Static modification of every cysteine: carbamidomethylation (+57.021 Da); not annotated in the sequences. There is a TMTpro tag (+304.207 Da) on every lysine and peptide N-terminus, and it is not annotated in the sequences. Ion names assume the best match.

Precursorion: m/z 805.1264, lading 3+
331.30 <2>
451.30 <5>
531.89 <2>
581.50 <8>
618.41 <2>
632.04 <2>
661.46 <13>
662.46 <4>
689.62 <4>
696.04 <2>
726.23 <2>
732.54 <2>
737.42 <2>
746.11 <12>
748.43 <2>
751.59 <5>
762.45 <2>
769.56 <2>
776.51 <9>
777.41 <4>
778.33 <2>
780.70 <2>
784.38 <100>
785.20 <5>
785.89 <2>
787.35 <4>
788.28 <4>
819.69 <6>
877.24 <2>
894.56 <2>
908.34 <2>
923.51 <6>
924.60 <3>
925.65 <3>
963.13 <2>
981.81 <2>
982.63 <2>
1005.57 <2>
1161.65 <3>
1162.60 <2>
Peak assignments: 451.30 [y1], 581.50 [b8(2+)], 618.41 [b3], 632.04 [b9(2+)], 661.46 [y3], 662.46 [y3 13C], 732.54 [b4], 746.11 [b11(2+)], 776.51 [y4], 777.41 [y4 13C], 923.51 [y5], 924.60 [y5 13C], 1005.57 [b6], 1161.65 [b8], 1162.60 [b8 13C]
Best match: SILNSWGVTDLFDPLK
Probability: 99%
Mods: only the fixed ones | Theoretical neutral mass: 2412.3550 Da | Explained intensity: 32% | Cleavages seen: 9 of 15 | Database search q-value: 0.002 | Organism: Homo sapiens | Precursor neutral mass: 2412.357 Da

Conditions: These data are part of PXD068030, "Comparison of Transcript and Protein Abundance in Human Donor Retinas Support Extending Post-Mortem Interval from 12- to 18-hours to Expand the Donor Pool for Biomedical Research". This one is from Homo sapiens. The sample: material: retina (macular punch inferior to fovea); mixed in multiplex: post-mortem interval 12 h and 18 h, 7 donors; fraction: high pH fraction 35% acetonitrile. The digestion used trypsin. The spectra come from Orbitrap Eclipse, and fragmentation was by CID. Low-resolution MS/MS; allow 0.5 m/z on fragment masses.